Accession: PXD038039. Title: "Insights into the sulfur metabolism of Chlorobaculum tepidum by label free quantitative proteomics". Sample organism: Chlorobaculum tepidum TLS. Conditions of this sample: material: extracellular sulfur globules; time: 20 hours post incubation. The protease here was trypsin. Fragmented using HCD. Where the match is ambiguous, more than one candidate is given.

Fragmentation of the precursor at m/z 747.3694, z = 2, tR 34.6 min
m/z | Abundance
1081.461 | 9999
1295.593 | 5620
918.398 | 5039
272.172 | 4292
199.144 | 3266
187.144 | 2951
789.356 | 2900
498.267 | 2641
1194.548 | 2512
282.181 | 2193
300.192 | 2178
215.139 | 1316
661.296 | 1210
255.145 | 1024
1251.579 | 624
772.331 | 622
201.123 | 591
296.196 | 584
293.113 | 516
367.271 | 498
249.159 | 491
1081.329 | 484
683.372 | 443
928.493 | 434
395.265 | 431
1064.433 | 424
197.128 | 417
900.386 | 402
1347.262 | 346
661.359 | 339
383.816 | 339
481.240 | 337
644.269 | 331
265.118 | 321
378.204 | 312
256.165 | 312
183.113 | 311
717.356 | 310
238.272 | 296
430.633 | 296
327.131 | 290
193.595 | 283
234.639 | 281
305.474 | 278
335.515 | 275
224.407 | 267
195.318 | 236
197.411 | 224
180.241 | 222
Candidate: VVTLYEQM(+31.99)PEPR
ID confidence: 90%
Alternatives: n/a
Chemical formula: C65H104N16O22S; From protein: NADH-quinone oxidoreductase subunit B (nuoB, Q8KEC2); Species: Chlorobaculum tepidum; Neutral mass: 1492.724 Da
Annotated peaks: 183.113: internal-VT-H2O; 187.144: internal-TL-CO; 197.128: internal-TL-H2O; 199.144: b2; 201.123: internal-VT; 215.139: internal-TL; 255.145: y2-NH3; 265.118: internal-YE-CO; 272.172: y2; 282.181: b3-H2O; 293.113: internal-YE; 300.192: b3; 378.204: internal-TLY; 395.265: b4-H2O; 481.240: y4-NH3; 498.267: y4; 644.269: y5-NH3; 661.296: y5; 772.331: y6-NH3; 789.356: y6; 900.386: y7-H2O; 918.398: y7; 1064.433: y8-NH3; 1081.461: y8; 1194.548: y9; 1295.593: y10